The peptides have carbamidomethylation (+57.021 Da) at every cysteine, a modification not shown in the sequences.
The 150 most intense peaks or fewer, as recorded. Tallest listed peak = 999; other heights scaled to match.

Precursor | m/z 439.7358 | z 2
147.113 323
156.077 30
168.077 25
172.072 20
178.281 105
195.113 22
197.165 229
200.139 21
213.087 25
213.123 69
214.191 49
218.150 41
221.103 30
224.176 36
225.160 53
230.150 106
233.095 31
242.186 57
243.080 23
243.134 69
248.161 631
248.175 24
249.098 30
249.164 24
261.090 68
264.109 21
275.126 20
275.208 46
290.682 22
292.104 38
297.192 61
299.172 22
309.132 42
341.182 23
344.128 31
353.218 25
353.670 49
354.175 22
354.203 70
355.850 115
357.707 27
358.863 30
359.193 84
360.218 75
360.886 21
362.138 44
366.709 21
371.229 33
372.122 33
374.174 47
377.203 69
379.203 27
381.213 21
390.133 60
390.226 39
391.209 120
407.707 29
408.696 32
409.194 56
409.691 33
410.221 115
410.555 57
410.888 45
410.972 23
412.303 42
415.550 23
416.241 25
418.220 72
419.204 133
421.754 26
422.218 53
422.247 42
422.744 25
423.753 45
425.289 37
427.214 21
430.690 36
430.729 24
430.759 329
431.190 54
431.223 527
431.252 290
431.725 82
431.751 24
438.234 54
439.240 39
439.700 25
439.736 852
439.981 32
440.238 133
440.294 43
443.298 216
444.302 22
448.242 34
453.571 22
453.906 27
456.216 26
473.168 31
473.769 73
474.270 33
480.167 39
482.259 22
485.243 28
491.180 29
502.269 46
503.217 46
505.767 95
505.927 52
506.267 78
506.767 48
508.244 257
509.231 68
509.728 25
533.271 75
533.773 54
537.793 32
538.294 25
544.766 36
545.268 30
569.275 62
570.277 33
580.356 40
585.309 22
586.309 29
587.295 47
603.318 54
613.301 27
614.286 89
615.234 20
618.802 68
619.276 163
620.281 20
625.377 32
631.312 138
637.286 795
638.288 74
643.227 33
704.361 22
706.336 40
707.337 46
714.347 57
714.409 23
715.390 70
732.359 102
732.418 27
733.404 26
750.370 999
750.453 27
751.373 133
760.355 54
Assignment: KIEMETK, very high, 99%
Monoisotopic mass: 877.4579 Da | Mass error: -1.0 ppm | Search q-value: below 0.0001 | Protein's organism: Homo sapiens | Residues the ladder does not order: none
Fragment ions: y1 147.113; a2 214.191; b2-H2O 224.176; b2-NH3 225.160; y2-H2O 230.150; internal EM-CO 233.095; b2 242.186; internal EM-H2O 243.080; internal IE 243.134; y2 248.161; y2 13C 249.164; internal EM 261.090; internal MET-H2O 344.128; b3-H2O 353.218; b3-NH3 354.203; y3-H2O 359.193; internal MET 362.138; b3 371.229; internal EME-H2O 372.122; internal IEM 374.174; y3 377.203; internal EME 390.133; precursor-H2O²⁺ 430.729; precursor-NH3²⁺ 431.223; precursor-NH3²⁺ 13C 431.725; precursor²⁺ 439.736; precursor²⁺ 13C 440.238; b4-NH3 485.243; internal EMET 491.180; b4 502.269; internal IEME 503.217; y4 508.244; a5 603.318; b5-H2O 613.301; b5-NH3 614.286; y5-H2O 619.276; y5-H2O 13C 620.281; b5 631.312; y5 637.286; y5 13C 638.288; a6 704.361; b6-H2O 714.347; b6 732.359; y6 750.370; y6 13C 751.373

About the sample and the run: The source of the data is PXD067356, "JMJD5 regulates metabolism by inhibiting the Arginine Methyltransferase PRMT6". Species in the dataset: Homo sapiens and Mus musculus. Proteins were subjected to digestion with trypsin. Spectra from Orbitrap Fusion Lumos, fragmentation method HCD.